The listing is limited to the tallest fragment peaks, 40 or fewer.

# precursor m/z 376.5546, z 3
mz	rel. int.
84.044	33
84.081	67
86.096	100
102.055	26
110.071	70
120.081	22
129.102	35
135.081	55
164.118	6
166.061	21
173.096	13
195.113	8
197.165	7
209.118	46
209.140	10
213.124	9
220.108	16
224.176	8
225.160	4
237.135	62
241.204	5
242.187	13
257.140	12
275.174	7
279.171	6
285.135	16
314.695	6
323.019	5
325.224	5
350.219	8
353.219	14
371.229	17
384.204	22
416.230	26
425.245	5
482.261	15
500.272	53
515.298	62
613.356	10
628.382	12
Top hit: KLEELVHFL
How sure: high, 99%
Calculated monoisotopic mass: 1126.6386 Da
Precursor mass error: +2.9 ppm
Matched intensity: 75%
From protein: Inositol 1,4,5-triphosphate receptor associated 1 (IRAG1, Q9Y6F6)
Protein positions: 825-833
Organism: Homo sapiens
Assignments: 84.044 [E-H2O immonium] | 84.081 [K-NH3 immonium] | 86.096 [L/I immonium] | 102.055 [E immonium] | 110.071 [H immonium] | 120.081 [F immonium] | 209.140 [int(VH-CO)] | 224.176 [b2-H2O] | 225.160 [b2-NH3] | 237.135 [int(VH)] | 242.187 [b2] | 257.140 [int(HF-CO)] | 279.171 [y2] | 285.135 [int(HF)] | 314.695 [y5 2+] | 350.219 [int(LVH)] | 353.219 [b3-H2O] | 371.229 [b3] | 384.204 [int(VHF)] | 416.230 [y3] | 425.245 [b7 2+] | 482.261 [b4-H2O] | 500.272 [b4] | 515.298 [y4] | 613.356 [b5] | 628.382 [y5]

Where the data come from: The specimen is from Homo sapiens. The samples were not digested with a protease. Fragmentation was carried out by HCD, with Orbitrap Fusion as the instrument.